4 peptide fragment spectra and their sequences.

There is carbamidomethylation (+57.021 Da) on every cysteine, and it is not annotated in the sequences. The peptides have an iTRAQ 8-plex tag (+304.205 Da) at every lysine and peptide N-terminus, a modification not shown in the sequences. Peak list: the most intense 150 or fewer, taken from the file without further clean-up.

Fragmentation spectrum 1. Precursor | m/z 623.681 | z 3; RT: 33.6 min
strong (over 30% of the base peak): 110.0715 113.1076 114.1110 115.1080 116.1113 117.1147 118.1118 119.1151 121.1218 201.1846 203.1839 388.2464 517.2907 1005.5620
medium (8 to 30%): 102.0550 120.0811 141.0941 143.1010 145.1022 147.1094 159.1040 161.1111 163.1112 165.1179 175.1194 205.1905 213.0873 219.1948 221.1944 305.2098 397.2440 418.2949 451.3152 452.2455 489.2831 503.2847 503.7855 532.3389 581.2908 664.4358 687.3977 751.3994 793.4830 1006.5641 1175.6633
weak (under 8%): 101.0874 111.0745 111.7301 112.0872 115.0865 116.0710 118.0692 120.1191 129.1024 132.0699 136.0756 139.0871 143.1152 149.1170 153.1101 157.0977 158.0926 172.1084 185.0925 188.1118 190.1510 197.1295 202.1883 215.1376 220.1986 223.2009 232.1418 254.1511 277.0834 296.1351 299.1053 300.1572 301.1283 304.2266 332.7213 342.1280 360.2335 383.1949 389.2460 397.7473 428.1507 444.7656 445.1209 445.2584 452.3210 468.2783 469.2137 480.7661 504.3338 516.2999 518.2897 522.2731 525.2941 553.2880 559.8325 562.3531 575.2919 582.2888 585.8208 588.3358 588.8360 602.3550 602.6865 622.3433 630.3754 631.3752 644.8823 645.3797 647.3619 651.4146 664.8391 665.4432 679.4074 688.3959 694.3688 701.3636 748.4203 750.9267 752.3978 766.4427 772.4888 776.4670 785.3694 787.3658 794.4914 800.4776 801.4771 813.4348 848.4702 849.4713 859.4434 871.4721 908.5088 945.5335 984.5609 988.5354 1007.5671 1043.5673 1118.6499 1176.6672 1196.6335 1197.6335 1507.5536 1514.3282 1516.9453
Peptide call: M[Oxidation]EIGLPDEKGR (confidence 99%)
PTMs: oxidation on M1
Fragment assignments: 175.1194 -> y(1); 232.1418 -> y(2); 664.4358 -> y(3); 332.7213 -> y(3)++; 793.4830 -> y(4); 397.2440 -> y(4)++; 908.5088 -> y(5); 1005.5620 -> y(6); 503.2847 -> y(6)++; 1118.6499 -> y(7); 559.8325 -> y(7)++; 1175.6633 -> y(8); 588.3358 -> y(8)++; 644.8823 -> y(9)++; 452.2455 -> b(1); 581.2908 -> b(2); 694.3688 -> b(3); 751.3994 -> b(4); 158.0926 -> y(1)-NH3; 776.4670 -> y(4)-NH3; 388.2464 -> y(4)-H2O++; 988.5354 -> y(6)-NH3; 517.2907 -> b(2)-CH4SO; 630.3754 -> b(3)-CH4SO; 687.3977 -> b(4)-CH4SO; 800.4776 -> b(5)-CH4SO; 553.2880 -> a(2); 602.3550 -> parent-CH4SO+++; 300.1572 -> internal EIG; 342.1280 -> internal PDE; 383.1949 -> internal GLPD; 102.0550 -> immonium E; 112.0872 -> immonium R-NH3; 305.2098 -> whole tag; 113.1076 -> reporter ion; 114.1110 -> reporter ion; 115.1080 -> reporter ion; 116.1113 -> reporter ion; 117.1147 -> reporter ion; 118.1118 -> reporter ion; 119.1151 -> reporter ion; 120.1191 -> reporter ion; 121.1218 -> reporter ion; 397.7473 -> y(4)++ isotope; 503.7855 -> y(6)++ isotope; 518.2897 -> b(2)-CH4SO isotope; 582.2888 -> b(2) isotope; 588.8360 -> y(8)++ isotope; 602.6865 -> parent-CH4SO+++ isotope; 631.3752 -> b(3)-CH4SO isotope; 645.3797 -> y(9)++ isotope; 665.4432 -> y(3) isotope; 688.3959 -> b(4)-CH4SO isotope; 752.3978 -> b(4) isotope; 794.4914 -> y(4) isotope; 801.4771 -> b(5)-CH4SO isotope; 1006.5641 -> y(6) isotope; 1007.5671 -> y(6) 2nd isotope; 1176.6672 -> y(8) isotope

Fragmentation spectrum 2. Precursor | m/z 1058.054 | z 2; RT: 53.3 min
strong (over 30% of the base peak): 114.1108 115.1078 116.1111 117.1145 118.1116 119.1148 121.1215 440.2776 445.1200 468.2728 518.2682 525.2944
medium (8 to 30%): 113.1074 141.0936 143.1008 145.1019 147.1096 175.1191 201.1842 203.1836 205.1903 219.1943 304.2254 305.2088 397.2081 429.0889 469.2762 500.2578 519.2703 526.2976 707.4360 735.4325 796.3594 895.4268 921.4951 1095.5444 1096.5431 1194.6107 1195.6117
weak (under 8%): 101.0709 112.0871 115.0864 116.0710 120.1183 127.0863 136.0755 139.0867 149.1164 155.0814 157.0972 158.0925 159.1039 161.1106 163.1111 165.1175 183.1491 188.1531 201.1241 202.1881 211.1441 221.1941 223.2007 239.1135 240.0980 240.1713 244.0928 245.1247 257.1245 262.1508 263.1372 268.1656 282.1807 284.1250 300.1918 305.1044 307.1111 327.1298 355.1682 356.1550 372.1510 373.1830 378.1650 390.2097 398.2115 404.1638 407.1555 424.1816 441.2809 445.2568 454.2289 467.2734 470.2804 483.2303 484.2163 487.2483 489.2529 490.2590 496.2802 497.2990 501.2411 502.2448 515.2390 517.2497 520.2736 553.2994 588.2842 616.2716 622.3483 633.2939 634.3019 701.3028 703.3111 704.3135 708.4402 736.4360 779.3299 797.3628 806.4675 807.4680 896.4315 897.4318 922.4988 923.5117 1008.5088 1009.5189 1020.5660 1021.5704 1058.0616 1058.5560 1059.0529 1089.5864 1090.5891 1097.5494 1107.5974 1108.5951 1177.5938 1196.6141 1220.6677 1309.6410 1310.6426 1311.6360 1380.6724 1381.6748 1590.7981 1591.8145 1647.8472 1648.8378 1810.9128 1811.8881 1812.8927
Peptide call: YGPIADVSIVYDQQSR (confidence 99%)
PTMs: only the fixed ones
From protein: Transformer-2 protein homolog beta (Tra2b, P62997)
Protein positions: 141-156
Fragment assignments: 175.1191 -> y(1); 262.1508 -> y(2); 390.2097 -> y(3); 518.2682 -> y(4); 633.2939 -> y(5); 796.3594 -> y(6); 895.4268 -> y(7); 1008.5088 -> y(8); 1095.5444 -> y(9); 1194.6107 -> y(10); 1309.6410 -> y(11); 1380.6724 -> y(12); 1590.7981 -> y(14); 1647.8472 -> y(15); 468.2728 -> b(1); 525.2944 -> b(2); 622.3483 -> b(3); 735.4325 -> b(4); 806.4675 -> b(5); 921.4951 -> b(6); 1020.5660 -> b(7); 1107.5974 -> b(8); 158.0925 -> y(1)-NH3; 245.1247 -> y(2)-NH3; 373.1830 -> y(3)-NH3; 500.2578 -> y(4)-H2O; 501.2411 -> y(4)-NH3; 616.2716 -> y(5)-NH3; 779.3299 -> y(6)-NH3; 1177.5938 -> y(10)-NH3; 1089.5864 -> b(8)-H2O; 440.2776 -> a(1); 497.2990 -> a(2); 707.4360 -> a(4); 1058.0616 -> parent++; 127.0863 -> internal GP-CO; 155.0814 -> internal GP; 183.1491 -> internal PI-CO; 201.1241 -> internal SI; 211.1441 -> internal PI; 244.0928 -> internal DQ; 257.1245 -> internal QQ; 263.1372 -> internal VY; 268.1656 -> internal GPI; 282.1807 -> internal PIA; 300.1918 -> internal VSI; 372.1510 -> internal DQQ; 378.1650 -> internal VYD; 397.2081 -> internal PIAD; 407.1555 -> internal YDQ; 496.2802 -> internal PIADV; 101.0709 -> immonium Q; 112.0871 -> immonium R-NH3; 136.0755 -> immonium Y; 305.2088 -> whole tag; 113.1074 -> reporter ion; 114.1108 -> reporter ion; 115.1078 -> reporter ion; 116.1111 -> reporter ion; 117.1145 -> reporter ion; 118.1116 -> reporter ion; 119.1148 -> reporter ion; 120.1183 -> reporter ion; 121.1215 -> reporter ion; 398.2115 -> internal PIAD isotope; 441.2809 -> a(1) isotope; 469.2762 -> b(1) isotope; 470.2804 -> b(1) 2nd isotope; 502.2448 -> y(4)-NH3 isotope; 519.2703 -> y(4) isotope; 520.2736 -> y(4) 2nd isotope; 526.2976 -> b(2) isotope; 634.3019 -> y(5) isotope; 708.4402 -> a(4) isotope; 736.4360 -> b(4) isotope; 797.3628 -> y(6) isotope; 807.4680 -> b(5) isotope; 896.4315 -> y(7) isotope; 897.4318 -> y(7) 2nd isotope; 922.4988 -> b(6) isotope; 923.5117 -> b(6) 2nd isotope; 1009.5189 -> y(8) isotope; 1021.5704 -> b(7) isotope; 1058.5560 -> parent++ isotope; 1059.0529 -> parent++ 2nd isotope; 1090.5891 -> b(8)-H2O isotope; 1096.5431 -> y(9) isotope; 1097.5494 -> y(9) 2nd isotope; 1108.5951 -> b(8) isotope; 1195.6117 -> y(10) isotope; 1196.6141 -> y(10) 2nd isotope; 1310.6426 -> y(11) isotope; 1311.6360 -> y(11) 2nd isotope; 1381.6748 -> y(12) isotope; 1591.8145 -> y(14) isotope; 1648.8378 -> y(15) isotope

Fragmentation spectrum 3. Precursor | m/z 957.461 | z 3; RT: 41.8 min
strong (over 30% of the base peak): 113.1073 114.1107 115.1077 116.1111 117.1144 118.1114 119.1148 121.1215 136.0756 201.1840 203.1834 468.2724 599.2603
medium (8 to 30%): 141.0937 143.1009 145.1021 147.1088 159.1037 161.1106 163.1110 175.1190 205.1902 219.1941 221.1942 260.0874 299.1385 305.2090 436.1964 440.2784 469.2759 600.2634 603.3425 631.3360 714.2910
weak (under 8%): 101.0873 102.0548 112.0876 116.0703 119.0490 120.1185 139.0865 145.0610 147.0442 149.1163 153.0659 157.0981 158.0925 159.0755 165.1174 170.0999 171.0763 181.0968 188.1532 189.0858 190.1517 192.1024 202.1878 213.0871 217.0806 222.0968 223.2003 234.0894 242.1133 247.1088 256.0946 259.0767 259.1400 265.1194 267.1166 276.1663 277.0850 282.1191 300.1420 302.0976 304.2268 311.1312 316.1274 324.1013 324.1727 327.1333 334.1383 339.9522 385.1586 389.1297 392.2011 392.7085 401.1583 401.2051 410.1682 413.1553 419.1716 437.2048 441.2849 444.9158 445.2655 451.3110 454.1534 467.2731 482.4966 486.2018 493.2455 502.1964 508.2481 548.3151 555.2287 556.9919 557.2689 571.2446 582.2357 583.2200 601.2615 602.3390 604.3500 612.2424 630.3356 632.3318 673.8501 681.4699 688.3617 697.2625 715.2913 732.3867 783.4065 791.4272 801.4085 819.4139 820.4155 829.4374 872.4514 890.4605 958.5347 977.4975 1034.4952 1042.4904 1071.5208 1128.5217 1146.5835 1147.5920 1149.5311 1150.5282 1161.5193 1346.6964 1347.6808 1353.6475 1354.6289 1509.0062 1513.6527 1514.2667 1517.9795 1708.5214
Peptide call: YYTSASGDEM[Oxidation]VSLKDYCTR (confidence 99%)
PTMs: oxidation on M10
Fragment assignments: 175.1190 -> y(1); 276.1663 -> y(2); 436.1964 -> y(3); 599.2603 -> y(4); 714.2910 -> y(5); 1146.5835 -> y(6); 630.3356 -> y(7)++; 1346.6964 -> y(8); 673.8501 -> y(8)++; 468.2724 -> b(1); 631.3360 -> b(2); 732.3867 -> b(3); 819.4139 -> b(4); 890.4605 -> b(5); 977.4975 -> b(6); 1034.4952 -> b(7); 1149.5311 -> b(8); 158.0925 -> y(1)-NH3; 259.1400 -> y(2)-NH3; 419.1716 -> y(3)-NH3; 582.2357 -> y(4)-NH3; 697.2625 -> y(5)-NH3; 801.4085 -> b(4)-H2O; 872.4514 -> b(5)-H2O; 440.2784 -> a(1); 603.3425 -> a(2); 791.4272 -> a(4); 145.0610 -> internal SG; 159.0755 -> internal SA; 171.0763 -> internal TS-H2O; 189.0858 -> internal TS; 247.1088 -> internal M[Oxidation]V; 259.0767 -> internal EM[Oxidation]-H2O; 260.0874 -> internal SGD; 265.1194 -> internal YT; 277.0850 -> internal EM[Oxidation]; 302.0976 -> internal GDE; 316.1274 -> internal M[Oxidation]VS-H2O; 324.1013 -> internal YC; 334.1383 -> internal M[Oxidation]VS; 389.1297 -> internal SGDE; 102.0548 -> immonium E; 112.0876 -> immonium R-NH3; 136.0756 -> immonium Y; 305.2090 -> whole tag; 113.1073 -> reporter ion; 114.1107 -> reporter ion; 115.1077 -> reporter ion; 116.1111 -> reporter ion; 117.1144 -> reporter ion; 118.1114 -> reporter ion; 119.1148 -> reporter ion; 120.1185 -> reporter ion; 121.1215 -> reporter ion; 437.2048 -> y(3) isotope; 441.2849 -> a(1) isotope; 469.2759 -> b(1) isotope; 600.2634 -> y(4) isotope; 601.2615 -> y(4) 2nd isotope; 604.3500 -> a(2) isotope; 632.3318 -> b(2) isotope; 715.2913 -> y(5) isotope; 820.4155 -> b(4) isotope; 1147.5920 -> y(6) isotope; 1150.5282 -> b(8) isotope; 1347.6808 -> y(8) isotope

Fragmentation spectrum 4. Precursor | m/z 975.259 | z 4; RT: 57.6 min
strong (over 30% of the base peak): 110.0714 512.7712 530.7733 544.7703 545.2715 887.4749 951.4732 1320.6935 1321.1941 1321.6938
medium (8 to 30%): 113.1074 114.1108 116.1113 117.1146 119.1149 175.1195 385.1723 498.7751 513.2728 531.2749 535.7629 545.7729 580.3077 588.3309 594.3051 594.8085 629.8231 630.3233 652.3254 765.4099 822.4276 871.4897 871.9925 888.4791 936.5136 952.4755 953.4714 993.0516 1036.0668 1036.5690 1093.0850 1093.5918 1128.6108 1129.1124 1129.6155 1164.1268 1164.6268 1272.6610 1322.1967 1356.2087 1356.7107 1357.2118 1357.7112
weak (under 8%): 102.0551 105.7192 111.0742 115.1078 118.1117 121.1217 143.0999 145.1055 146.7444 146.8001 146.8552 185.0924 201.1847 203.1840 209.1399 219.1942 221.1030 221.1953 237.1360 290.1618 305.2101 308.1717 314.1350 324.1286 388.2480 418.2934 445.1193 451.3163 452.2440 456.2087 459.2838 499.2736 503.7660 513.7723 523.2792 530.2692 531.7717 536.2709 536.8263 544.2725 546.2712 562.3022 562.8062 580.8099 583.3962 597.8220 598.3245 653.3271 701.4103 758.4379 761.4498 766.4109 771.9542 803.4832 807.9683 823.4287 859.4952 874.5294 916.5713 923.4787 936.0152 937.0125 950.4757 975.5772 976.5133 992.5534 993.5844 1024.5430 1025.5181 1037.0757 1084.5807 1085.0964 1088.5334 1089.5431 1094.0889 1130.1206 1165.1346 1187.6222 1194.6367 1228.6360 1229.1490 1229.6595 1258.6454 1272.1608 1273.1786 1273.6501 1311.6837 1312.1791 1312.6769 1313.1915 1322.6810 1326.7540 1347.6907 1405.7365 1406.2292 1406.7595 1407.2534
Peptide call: M[Oxidation]AEIGEHVAPSEAANSLEQAQAAAERLGYPVLVR (confidence 99%)
PTMs: oxidation on M1
From protein: Multifunctional protein CAD (Cad, A0A8I5ZMM2)
Protein positions: 601-634
Fragment assignments: 175.1195 -> y(1); 583.3962 -> y(5); 803.4832 -> y(7); 916.5713 -> y(8); 536.8263 -> y(9)++; 771.9542 -> y(14)++; 871.4897 -> y(16)++; 936.0152 -> y(17)++; 992.5534 -> y(18)++; 1036.0668 -> y(19)++; 1093.0850 -> y(20)++; 1128.6108 -> y(21)++; 1164.1268 -> y(22)++; 1228.6360 -> y(23)++; 1272.1608 -> y(24)++; 1320.6935 -> y(25)++; 1356.2087 -> y(26)++; 1405.7365 -> y(27)++; 452.2440 -> b(1); 523.2792 -> b(2); 652.3254 -> b(3); 765.4099 -> b(4); 822.4276 -> b(5); 951.4732 -> b(6); 1088.5334 -> b(7); 544.7703 -> b(7)++; 1187.6222 -> b(8); 594.3051 -> b(8)++; 1258.6454 -> b(9); 629.8231 -> b(9)++; 1326.7540 -> y(12)-NH3; 1084.5807 -> y(20)-NH3++; 1311.6837 -> y(25)-H2O++; 1312.1791 -> y(25)-NH3++; 1347.6907 -> y(26)-NH3++; 459.2838 -> b(2)-CH4SO; 588.3309 -> b(3)-CH4SO; 701.4103 -> b(4)-CH4SO; 758.4379 -> b(5)-CH4SO; 887.4749 -> b(6)-CH4SO; 1024.5430 -> b(7)-CH4SO; 535.7629 -> b(7)-H2O++; 1194.6367 -> b(9)-CH4SO; 923.4787 -> a(6); 185.0924 -> internal PS; 209.1399 -> internal HV-CO; 237.1360 -> internal HV; 308.1717 -> internal HVA; 314.1350 -> internal PSE; 324.1286 -> internal GEH; 385.1723 -> internal APSE; 456.2087 -> internal PSEAA; 102.0551 -> immonium E; 110.0714 -> immonium H; 305.2101 -> whole tag; 113.1074 -> reporter ion; 114.1108 -> reporter ion; 115.1078 -> reporter ion; 116.1113 -> reporter ion; 117.1146 -> reporter ion; 118.1117 -> reporter ion; 119.1149 -> reporter ion; 121.1217 -> reporter ion; 111.0742 -> immonium H isotope; 536.2709 -> b(7)-H2O++ isotope; 545.2715 -> b(7)++ isotope; 545.7729 -> b(7)++ 2nd isotope; 546.2712 -> b(7)++ 3rd isotope; 594.8085 -> b(8)++ isotope; 630.3233 -> b(9)++ isotope; 653.3271 -> b(3) isotope; 766.4109 -> b(4) isotope; 823.4287 -> b(5) isotope; 871.9925 -> y(16)++ isotope; 888.4791 -> b(6)-CH4SO isotope; 936.5136 -> y(17)++ isotope; 937.0125 -> y(17)++ 2nd isotope; 952.4755 -> b(6) isotope; 953.4714 -> b(6) 2nd isotope; 993.0516 -> y(18)++ isotope; 1036.5690 -> y(19)++ isotope; 1037.0757 -> y(19)++ 2nd isotope; 1085.0964 -> y(20)-NH3++ isotope; 1089.5431 -> b(7) isotope; 1093.5918 -> y(20)++ isotope; 1094.0889 -> y(20)++ 2nd isotope; 1129.1124 -> y(21)++ isotope; 1129.6155 -> y(21)++ 2nd isotope; 1130.1206 -> y(21)++ 3rd isotope; 1164.6268 -> y(22)++ isotope; 1165.1346 -> y(22)++ 2nd isotope; 1229.1490 -> y(23)++ isotope; 1229.6595 -> y(23)++ 2nd isotope; 1272.6610 -> y(24)++ isotope; 1273.1786 -> y(24)++ 2nd isotope; 1312.6769 -> y(25)-NH3++ isotope; 1313.1915 -> y(25)-NH3++ 2nd isotope; 1321.1941 -> y(25)++ isotope; 1321.6938 -> y(25)++ 2nd isotope; 1322.1967 -> y(25)++ 3rd isotope; 1356.7107 -> y(26)++ isotope; 1357.2118 -> y(26)++ 2nd isotope; 1357.7112 -> y(26)++ 3rd isotope; 1406.2292 -> y(27)++ isotope

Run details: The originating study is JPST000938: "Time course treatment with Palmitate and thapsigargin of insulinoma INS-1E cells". The origin of the sample is Rattus rattus. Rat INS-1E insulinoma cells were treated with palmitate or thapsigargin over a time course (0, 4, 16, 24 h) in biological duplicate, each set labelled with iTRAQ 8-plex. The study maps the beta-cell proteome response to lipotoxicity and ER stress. Cleaved with trypsin. Instrument used: LTQ Orbitrap Velos. Fragmentation used: HCD.